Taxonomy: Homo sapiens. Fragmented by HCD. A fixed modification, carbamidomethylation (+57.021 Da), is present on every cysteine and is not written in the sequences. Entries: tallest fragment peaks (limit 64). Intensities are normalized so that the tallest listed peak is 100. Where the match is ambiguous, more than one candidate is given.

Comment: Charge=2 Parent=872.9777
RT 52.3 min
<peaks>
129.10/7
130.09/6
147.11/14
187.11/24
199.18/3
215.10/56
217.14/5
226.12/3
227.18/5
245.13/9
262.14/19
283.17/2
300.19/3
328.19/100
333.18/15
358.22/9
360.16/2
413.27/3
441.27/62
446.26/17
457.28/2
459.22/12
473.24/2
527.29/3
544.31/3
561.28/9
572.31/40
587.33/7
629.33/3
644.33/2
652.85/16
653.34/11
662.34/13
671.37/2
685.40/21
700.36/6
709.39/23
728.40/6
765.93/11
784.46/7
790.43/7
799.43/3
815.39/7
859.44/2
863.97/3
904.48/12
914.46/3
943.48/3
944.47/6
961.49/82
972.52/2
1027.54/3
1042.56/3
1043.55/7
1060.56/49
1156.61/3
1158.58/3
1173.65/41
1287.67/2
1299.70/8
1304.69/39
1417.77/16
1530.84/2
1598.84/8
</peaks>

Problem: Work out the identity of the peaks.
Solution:
y1: 147.11
y2: 262.14
y3: 333.18
y4: 446.26
y5: 561.28
y6: 662.34
y7: 790.43
y8: 904.48
y9: 961.49
y10: 1060.56
y11: 1173.65
y11(2+): 587.33
y12: 1304.69
y12(2+): 652.85
y13: 1417.77
y13(2+): 709.39
y14: 1530.84
y14(2+): 765.93
b2: 215.10
b3: 328.19
b4: 441.27
b5: 572.31
b6: 685.40
b7: 784.46
b12: 1299.70
b15: 1598.84
y1-H2O: 129.10
y1-NH3: 130.09
y6-H2O: 644.33
y9-H2O: 943.48
y9-NH3: 944.47
y11-NH3: 1156.61
y12-NH3: 1287.67
a2: 187.11
a3: 300.19
a4: 413.27
a5: 544.31
precursor-H2O(2+): 863.97
int(II-CO): 199.18
int(IM-CO): 217.14
int(II): 227.18
int(IM): 245.13
int(IIM): 358.22
int(VIIM): 457.28

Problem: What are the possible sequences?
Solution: {"DVIIMLVGNKTDLADK": "99%"}

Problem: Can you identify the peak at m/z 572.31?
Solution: m/z 572.31 is due to b5, that is, the first 5 residues (DVIIM), charge 1+.

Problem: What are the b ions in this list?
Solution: b2, b3, b4, b5, b6, b7, b12 and b15.

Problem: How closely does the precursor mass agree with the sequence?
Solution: Calculation gives m/z 872.9793, hence an error of -1.8 ppm.